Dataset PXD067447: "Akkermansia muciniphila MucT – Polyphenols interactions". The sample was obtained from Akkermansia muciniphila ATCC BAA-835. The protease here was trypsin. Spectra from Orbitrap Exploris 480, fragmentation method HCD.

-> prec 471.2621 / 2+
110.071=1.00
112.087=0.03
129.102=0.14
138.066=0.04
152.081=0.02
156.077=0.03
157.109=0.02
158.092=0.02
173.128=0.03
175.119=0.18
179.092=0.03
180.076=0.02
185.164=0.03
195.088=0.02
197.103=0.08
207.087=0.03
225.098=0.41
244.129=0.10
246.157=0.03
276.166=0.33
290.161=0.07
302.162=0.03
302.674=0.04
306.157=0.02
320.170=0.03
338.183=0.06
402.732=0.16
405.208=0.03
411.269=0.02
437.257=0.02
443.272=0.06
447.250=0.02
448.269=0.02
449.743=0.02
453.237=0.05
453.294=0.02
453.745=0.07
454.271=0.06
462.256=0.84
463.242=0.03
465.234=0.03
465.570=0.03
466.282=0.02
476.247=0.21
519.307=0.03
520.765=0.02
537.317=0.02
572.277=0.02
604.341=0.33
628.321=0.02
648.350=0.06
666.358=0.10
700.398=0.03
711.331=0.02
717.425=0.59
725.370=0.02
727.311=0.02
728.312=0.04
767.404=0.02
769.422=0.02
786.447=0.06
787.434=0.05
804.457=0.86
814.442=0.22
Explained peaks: 110.071 imm. H | 112.087 imm. R-NH3 | 157.109 y1-H2O | 158.092 y1-NH3 | 175.119 y1 | 197.103 a2 | 207.087 b2-H2O | 225.098 b2 | 276.166 y2 | 302.674 y5^2 | 320.170 b3-H2O | 338.183 b3 | 402.732 y7^2 | 405.208 y3 | 448.269 b4-H2O | 462.256 precursor-H2O^2 | 466.282 b4 | 476.247 y4 | 519.307 b5-H2O | 537.317 b5 | 604.341 y5 | 648.350 b6-H2O | 666.358 b6 | 700.398 y6-NH3 | 717.425 y6 | 767.404 b7 | 786.447 y7-H2O | 787.434 y7-NH3 | 804.457 y7
Top candidate: HSLKAETR (secure)
PTMs: none
Formula: C39H68N14O13
Monoisotopic mass: 940.5090 Da
Precursor mass error: +0.7 ppm
Share of listed intensity explained: 79%
Bond coverage: 7 of 7
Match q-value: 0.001
Source protein: Large ribosomal subunit protein bL25 (rplY, B2UL21)
Position in protein: 5-12
Precursor neutral mass: 940.510 Da
Specificity: one end was not made by the enzyme